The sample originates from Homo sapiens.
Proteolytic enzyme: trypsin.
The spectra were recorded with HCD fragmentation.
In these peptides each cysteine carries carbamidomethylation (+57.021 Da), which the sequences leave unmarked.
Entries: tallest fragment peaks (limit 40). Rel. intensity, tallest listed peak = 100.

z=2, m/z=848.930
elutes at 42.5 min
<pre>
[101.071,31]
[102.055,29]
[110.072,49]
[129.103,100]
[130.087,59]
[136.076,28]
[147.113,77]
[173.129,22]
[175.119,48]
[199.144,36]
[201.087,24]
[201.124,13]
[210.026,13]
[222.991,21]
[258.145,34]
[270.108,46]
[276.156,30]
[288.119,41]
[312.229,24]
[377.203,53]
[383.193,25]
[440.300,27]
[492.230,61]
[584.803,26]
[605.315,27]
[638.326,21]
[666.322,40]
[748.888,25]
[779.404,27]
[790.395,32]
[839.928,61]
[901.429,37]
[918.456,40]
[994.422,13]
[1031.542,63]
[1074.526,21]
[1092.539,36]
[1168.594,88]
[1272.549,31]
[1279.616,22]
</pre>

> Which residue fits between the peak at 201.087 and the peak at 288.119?
The difference is 87.032, which corresponds to serine (S), residue mass 87.032.

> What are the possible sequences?
* Q[+0.9840]ASIQHIQNAIDTEK (confidence 99%)

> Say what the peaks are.
147.113  y1
276.156  y2
377.203  y3
492.230  y4
605.315  y5
790.395  y7
918.456  y8
1031.542  y9
1168.594  y10
584.803  y10++
748.888  y13++
201.087  b2
288.119  b3
666.322  b6
779.404  b7
1092.539  b10
129.103  y1-H2O
130.087  y1-NH3
258.145  y2-H2O
901.429  y8-NH3
1279.616  y11-NH3
270.108  b3-H2O
383.193  b4-H2O
1074.526  b10-H2O
102.055  a1
638.326  a6
839.928  p-H2O++
173.129  int SI-CO
201.124  int SI
101.071  immonium Q
110.072  immonium H

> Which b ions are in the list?
b2, b3, b6, b7 and b10.